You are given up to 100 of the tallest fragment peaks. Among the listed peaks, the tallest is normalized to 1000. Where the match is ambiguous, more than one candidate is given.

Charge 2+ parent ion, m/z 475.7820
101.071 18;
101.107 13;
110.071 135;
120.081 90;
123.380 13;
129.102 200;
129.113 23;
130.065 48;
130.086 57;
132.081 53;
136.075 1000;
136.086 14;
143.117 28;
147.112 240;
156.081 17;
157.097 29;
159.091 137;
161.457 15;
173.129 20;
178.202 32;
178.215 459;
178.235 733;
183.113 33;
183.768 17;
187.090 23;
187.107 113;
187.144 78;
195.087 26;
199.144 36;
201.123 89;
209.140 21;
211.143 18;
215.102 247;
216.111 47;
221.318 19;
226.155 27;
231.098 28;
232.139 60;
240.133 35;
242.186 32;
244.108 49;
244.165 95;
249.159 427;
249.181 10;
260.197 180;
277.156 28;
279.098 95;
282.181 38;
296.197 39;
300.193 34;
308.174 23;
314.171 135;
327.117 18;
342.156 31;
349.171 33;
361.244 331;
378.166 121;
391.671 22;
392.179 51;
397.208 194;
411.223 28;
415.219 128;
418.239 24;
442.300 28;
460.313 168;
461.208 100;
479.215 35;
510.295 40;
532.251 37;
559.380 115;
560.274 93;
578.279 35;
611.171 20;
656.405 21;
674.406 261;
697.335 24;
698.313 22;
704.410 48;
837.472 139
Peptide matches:
  LYDVVTLK: 0.99
Modifications: none
Formula: C45H75N9O13
Calculated mass: 949.5484 Da
Mass error: +1.1 ppm
Intensity explained: 49%
Cleavages seen: 7 of 7
Observed mass: 949.549 Da
Order not fixed by the main ion series: none
Peaks accounted for:
101.107  K immonium
129.102  y1-18
130.086  y1-17
136.075  Y immonium
147.112  y1
242.186  y2-18
249.159  a2
260.197  y2
277.156  b2
282.181  int(VVT-18)
300.193  int(VVT)
314.171  int(DVV)
361.244  y3
378.166  int(YDV)
392.179  b3
415.219  int(DVVT)
442.300  y4-18
460.313  y4
559.380  y5
656.405  y6-18
674.406  y6
837.472  y7

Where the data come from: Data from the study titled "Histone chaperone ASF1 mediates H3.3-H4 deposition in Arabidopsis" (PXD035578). Origin (species): Arabidopsis thaliana. Experimental condition: strain: Col-0; method: IP-MS, 140 min gradient, Orbitrap. The sample was digested using trypsin. Fragmentation method: HCD.